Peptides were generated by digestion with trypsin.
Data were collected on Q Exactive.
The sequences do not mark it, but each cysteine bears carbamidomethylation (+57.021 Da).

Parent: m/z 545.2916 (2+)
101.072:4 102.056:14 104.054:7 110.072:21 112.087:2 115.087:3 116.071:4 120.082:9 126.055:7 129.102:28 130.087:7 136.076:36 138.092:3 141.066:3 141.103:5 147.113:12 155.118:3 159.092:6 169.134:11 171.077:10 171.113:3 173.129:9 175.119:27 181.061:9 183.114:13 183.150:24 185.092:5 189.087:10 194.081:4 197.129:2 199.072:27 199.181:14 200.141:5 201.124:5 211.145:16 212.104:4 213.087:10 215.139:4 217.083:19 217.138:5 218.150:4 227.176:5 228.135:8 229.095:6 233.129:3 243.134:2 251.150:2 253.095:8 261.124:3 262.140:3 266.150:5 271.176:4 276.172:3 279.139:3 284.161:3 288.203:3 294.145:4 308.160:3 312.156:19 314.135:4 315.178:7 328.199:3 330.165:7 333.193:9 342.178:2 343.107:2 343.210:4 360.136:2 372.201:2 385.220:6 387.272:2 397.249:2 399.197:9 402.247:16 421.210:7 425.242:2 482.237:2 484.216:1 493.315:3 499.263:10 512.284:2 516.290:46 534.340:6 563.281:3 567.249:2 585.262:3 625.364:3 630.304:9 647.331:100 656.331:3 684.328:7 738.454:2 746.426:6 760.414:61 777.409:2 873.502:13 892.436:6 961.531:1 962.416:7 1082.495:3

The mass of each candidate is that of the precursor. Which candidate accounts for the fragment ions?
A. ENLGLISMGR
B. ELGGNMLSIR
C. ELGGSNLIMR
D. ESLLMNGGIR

It is D, ESLLMNGGIR. Compare the matched b and y ions: 1 for A, 3 for B, 2 for C and 9 for D.

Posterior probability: 99%
Peak labels: y1 = 175.119; y2 = 288.203; y4 = 402.247; y5 = 516.290; y6 = 647.331; y7 = 760.414; y8 = 873.502; b2 = 217.083; b3 = 330.165; y2-NH3 = 271.176; y3-NH3 = 328.199; y4-NH3 = 385.220; y5-NH3 = 499.263; y6-NH3 = 630.304; y7-NH3++ = 372.201; b2-H2O = 199.072; b3-H2O = 312.156; b4-H2O = 425.242; a1 = 102.056; a2 = 189.087; internal GI = 171.113; internal SL-CO = 173.129; internal SL-H2O = 183.114; internal LL-CO = 199.181; internal SL = 201.124; internal LL = 227.176; internal GGI = 228.135; internal NGG = 229.095; internal NGGI = 342.178; internal MNGG = 360.136; immonium M = 104.054; immonium R-NH3 = 112.087